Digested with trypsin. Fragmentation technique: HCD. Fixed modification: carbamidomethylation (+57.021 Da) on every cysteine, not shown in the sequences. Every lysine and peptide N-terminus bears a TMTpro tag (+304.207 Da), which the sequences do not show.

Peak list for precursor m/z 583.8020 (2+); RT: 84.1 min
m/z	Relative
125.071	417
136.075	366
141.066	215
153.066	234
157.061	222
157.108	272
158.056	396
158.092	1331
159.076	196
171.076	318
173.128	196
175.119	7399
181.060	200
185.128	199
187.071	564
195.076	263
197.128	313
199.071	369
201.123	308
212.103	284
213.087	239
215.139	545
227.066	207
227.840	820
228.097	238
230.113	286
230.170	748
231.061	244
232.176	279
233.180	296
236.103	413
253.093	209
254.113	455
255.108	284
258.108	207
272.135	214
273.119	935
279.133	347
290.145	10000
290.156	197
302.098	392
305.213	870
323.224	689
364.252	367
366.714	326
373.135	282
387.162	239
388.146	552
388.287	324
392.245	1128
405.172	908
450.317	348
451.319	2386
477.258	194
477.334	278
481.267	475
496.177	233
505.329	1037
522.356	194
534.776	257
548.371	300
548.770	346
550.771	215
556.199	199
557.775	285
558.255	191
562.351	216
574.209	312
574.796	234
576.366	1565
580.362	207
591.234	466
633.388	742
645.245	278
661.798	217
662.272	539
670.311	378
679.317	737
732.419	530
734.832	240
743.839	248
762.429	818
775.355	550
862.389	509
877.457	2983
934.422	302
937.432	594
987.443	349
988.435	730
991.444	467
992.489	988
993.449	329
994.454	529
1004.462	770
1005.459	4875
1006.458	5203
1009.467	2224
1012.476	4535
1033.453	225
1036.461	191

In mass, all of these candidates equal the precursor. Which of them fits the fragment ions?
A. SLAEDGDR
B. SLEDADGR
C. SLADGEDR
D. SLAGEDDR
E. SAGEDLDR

Final answer: D, SLAGEDDR. Matching the b and y ions to the spectrum gives 10 for A, 6 for B, 10 for C, 13 for D and 6 for E.

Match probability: 99%
Fragment matches: y2 = 290.145, y1 = 175.119, b6 = 877.457, b3 = 576.366, y1-NH3 = 158.092, b1 = 392.245, b2 = 505.329, b7 = 992.489, y2-NH3 = 273.119, y3 = 405.172, cleaved tag = 305.213, b5 = 762.429, b4 = 633.388, GE internal = 187.071, y3-NH3 = 388.146, y7 = 775.355, y6 = 662.272, y5 = 591.234, GED internal = 302.098, a1 = 364.252, y5-NH3 = 574.209, a3 = 548.371, AGED internal = 373.135, a2 = 477.334, y6-NH3 = 645.245, y1-H2O = 157.108, DD internal = 231.061, y3-H2O = 387.162, precursor-H2O++ = 574.796, y2-H2O = 272.135, AGE internal = 258.108, LA internal = 185.128, GE-CO internal = 159.076